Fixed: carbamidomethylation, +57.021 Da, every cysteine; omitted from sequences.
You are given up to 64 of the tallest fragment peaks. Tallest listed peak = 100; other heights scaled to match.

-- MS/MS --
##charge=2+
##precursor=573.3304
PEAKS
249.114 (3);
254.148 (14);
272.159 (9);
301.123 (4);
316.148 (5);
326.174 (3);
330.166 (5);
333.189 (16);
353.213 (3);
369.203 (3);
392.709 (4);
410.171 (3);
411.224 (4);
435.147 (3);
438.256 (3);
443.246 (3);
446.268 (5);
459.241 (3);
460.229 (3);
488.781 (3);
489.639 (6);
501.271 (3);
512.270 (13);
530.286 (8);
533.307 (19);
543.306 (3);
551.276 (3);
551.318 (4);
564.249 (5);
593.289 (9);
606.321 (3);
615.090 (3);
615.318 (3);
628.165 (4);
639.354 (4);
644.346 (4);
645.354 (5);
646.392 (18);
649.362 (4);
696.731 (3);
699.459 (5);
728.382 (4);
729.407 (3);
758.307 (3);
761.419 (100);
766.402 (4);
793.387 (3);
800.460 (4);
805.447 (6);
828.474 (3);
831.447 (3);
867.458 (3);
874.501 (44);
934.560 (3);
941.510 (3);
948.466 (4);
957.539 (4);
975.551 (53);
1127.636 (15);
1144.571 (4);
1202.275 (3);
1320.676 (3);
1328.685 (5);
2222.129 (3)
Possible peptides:
  GITIDISLWK: confident, 99%
Theoretical neutral mass: 1144.6492 Da
Explained intensity: 58%
Backbone bonds with an ion: 7 of 9
Observed mass: 1144.646 Da
Residues the ladder does not order: G1-I2, W9-K10
Ion assignments:
- y2, 333.19
- y3, 446.27
- y4, 533.31
- y5, 646.39
- y6, 761.42
- y7, 874.50
- y8, 975.55
- b3, 272.16
- y8-H2O, 957.54
- b3-H2O, 254.15
- internal DIS, 316.15
- internal TID, 330.17
- internal ITID, 443.25

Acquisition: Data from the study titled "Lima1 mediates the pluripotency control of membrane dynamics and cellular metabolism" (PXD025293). Organism of origin: Mus musculus. Sample conditions: treatment: proximity-dependent biotinylation of Lima1 interactors; extract: anti-biotin antibody enrichment of biotinylated peptides. Protease used: trypsin. The peptides were measured on timsTOF Pro. Charge deconvolution was applied to those fragments whose charge was readable.